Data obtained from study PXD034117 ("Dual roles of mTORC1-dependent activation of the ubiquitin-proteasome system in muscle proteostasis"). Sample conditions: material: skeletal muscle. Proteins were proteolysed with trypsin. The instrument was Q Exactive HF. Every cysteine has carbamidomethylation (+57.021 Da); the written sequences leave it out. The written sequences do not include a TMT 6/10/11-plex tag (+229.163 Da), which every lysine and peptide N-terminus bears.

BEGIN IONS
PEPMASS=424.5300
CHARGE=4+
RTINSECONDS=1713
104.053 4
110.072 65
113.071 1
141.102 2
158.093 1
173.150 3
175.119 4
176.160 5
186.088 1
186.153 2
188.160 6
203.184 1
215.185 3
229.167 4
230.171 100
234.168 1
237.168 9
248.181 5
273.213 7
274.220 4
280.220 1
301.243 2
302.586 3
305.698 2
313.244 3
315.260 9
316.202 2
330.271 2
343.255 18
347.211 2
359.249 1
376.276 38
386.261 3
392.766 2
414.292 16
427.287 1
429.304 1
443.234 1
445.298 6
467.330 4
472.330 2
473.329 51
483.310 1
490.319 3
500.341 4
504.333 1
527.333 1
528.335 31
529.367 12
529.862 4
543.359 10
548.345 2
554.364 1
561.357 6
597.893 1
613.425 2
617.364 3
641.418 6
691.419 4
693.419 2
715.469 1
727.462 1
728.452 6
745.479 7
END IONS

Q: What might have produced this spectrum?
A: LANLSKHPK
Probability: 0.99

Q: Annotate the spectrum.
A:
mz,ion
110.07,immonium H
158.09,internal AN-CO
186.09,internal AN
230.17,cleaved tag
237.17,y2++
305.70,y3++
315.26,a1
343.26,b1
359.25,y1-NH3
376.28,y1
414.29,b2
427.29,internal SK-H2O
445.30,internal SK
473.33,y2
500.34,a3
528.34,b3
543.36,b6++
613.43,a4
641.42,b4
728.45,b5

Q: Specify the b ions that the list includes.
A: b1, b2, b3, b4, b5 and b6.